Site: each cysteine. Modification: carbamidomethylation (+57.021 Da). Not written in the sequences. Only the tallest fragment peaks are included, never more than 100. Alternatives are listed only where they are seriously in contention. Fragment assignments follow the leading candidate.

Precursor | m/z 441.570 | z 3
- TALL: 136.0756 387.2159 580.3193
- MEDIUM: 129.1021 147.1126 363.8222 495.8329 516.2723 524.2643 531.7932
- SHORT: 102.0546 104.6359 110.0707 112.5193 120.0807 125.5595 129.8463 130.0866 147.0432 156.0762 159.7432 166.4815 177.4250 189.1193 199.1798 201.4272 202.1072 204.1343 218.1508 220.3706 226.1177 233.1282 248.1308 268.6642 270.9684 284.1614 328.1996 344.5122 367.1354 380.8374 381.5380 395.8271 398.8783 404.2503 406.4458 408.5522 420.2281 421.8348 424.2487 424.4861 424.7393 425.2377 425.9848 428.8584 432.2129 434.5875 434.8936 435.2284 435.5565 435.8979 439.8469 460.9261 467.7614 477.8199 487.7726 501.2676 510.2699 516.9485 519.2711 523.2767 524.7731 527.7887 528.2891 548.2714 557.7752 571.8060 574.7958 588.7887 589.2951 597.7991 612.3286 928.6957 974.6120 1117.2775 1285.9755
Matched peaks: 129.1021: y1-H2O; 130.0866: y1-NH3; 136.0756: immonium Y; 147.1126: y1; 204.1343: y2; 226.1177: internal-PQ; 233.1282: a2; 387.2159: y10 3+; 424.2487: y7 2+; 435.8979: p-NH3 3+; 467.7614: y8 2+; 523.2767: y9-NH3 2+; 531.7932: y9 2+; 571.8060: y10-NH3 2+; 580.3193: y10 2+
Candidate: YPQSPRARYGK (0.99)
PTMs: none | Elemental formula: C59H91N19O16 | Calculated mass: 1321.6891 Da | Source protein: Aspartyl/asparaginyl beta-hydroxylase (ASPH, Q12797) | Location: 371-381

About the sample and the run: The sample comes from Homo sapiens. Enzymatic digestion was performed using trypsin. Fragmentation type: HCD.